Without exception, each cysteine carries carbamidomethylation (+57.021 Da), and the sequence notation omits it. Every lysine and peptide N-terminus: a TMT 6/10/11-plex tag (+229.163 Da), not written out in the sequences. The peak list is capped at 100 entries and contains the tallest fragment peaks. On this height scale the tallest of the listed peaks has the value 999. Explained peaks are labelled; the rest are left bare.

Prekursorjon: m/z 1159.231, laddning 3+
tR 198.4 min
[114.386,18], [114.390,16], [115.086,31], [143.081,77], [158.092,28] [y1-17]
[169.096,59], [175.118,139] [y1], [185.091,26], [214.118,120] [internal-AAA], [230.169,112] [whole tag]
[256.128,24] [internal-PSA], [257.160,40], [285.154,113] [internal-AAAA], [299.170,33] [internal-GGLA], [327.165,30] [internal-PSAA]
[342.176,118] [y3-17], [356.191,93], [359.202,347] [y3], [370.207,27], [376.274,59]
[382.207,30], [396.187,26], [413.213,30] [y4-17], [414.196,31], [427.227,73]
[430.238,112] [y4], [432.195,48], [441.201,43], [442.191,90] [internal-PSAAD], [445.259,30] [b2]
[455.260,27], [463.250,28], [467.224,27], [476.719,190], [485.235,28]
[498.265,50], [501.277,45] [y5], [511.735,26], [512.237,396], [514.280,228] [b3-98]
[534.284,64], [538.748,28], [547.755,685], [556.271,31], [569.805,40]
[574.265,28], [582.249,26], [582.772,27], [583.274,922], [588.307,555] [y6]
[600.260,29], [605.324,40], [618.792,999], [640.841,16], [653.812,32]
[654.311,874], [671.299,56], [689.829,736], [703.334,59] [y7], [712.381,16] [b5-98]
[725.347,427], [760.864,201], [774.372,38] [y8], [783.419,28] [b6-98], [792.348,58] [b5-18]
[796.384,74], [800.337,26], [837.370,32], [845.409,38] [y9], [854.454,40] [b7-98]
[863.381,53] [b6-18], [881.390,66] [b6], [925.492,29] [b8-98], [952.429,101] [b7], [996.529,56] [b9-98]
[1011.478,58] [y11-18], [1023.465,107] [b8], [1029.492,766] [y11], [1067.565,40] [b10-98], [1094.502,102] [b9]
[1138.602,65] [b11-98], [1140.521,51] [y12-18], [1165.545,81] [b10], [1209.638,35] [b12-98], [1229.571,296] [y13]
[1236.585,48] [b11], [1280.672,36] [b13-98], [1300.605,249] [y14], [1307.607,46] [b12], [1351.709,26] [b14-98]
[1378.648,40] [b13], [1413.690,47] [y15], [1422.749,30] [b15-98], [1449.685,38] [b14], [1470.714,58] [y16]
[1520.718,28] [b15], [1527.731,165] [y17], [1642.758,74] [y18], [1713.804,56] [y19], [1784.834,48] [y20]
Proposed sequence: SQS(+79.97)PTAAAAAAAAAAAVAADGGLAAEPSAADSAAPSR isolated at M+1
Est. probability: 0.98
Modifications: phosphorylation on S3
Cleavages seen: 28 of 36
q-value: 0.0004
Protein match: Cyclic nucleotide-binding domain-containing protein (CHLRE_08g367950v5, A0A2K3DH11)
Residues: 1208-1244
Taxon: Chlamydomonas reinhardtii
Neutral mass: 3474.671 Da (M+1 peak)

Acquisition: Source organism: Chlamydomonas reinhardtii. Experimental condition: method: TMT 6-plex, Q Exactive Plus. Proteolytic enzyme: trypsin. Fragmentation: HCD.